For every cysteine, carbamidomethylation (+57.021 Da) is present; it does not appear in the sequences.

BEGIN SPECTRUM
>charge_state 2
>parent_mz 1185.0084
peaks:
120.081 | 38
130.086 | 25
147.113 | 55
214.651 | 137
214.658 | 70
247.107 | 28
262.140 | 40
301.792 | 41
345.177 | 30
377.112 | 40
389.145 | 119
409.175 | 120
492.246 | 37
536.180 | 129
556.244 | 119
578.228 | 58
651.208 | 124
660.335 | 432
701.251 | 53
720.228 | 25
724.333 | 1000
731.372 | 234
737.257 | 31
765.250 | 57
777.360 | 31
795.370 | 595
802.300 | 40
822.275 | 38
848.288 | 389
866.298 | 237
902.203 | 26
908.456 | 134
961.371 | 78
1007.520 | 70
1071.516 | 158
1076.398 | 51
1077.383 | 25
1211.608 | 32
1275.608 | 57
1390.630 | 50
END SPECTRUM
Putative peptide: [Gln->pyro-Glu]-QYNM[Oxidation]DNTLDGFYIAPAFM[Oxidation]DK
P(correct): 99%
Bond coverage: 15 of 19
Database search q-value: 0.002
Protein match: Ribulose bisphosphate carboxylase/oxygenase activase, chloroplastic (LOC107798764, A0A1S4AKW3)
Position in protein: 125-144
Neutral mass: 2368.002 Da
Order taken from the database: Q1-N3, G10-F11, P15-A16
Annotated peaks: 120.081 imm F, 130.086 y1-NH3, 147.113 y1, 247.107 a2, 262.140 y2, 345.177 y3-CH4SO, 377.112 internal NM[Oxidation]D, 389.145 b3, 409.175 y3, 492.246 y4-CH4SO, 536.180 b4, 556.244 y4, 578.228 internal PAFM[Oxidation]D, 651.208 b5, 660.335 y6-CH4SO, 701.251 b6-CH4SO, 724.333 y6, 731.372 y7-CH4SO, 737.257 a6, 765.250 b6, 777.360 y7-H2O, 795.370 y7, 802.300 b7-CH4SO, 848.288 b7-H2O, 866.298 b7, 908.456 y8, 961.371 b8-H2O, 1007.520 y9-CH4SO, 1071.516 y9, 1076.398 b9-H2O, 1077.383 b9-NH3, 1211.608 y11-CH4SO, 1275.608 y11, 1390.630 y12

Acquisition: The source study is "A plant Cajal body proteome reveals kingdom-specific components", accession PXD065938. Material from Nicotiana benthamiana was analysed. Sample conditions: material: leaf; extract: streptavidin-enriched biotinylated proteins; treatment: biotin labelling; method: Q Exactive HF, top7; pooled peak list. Digested with trypsin. Fragments with a clear isotope pattern were recalculated as singly charged ions.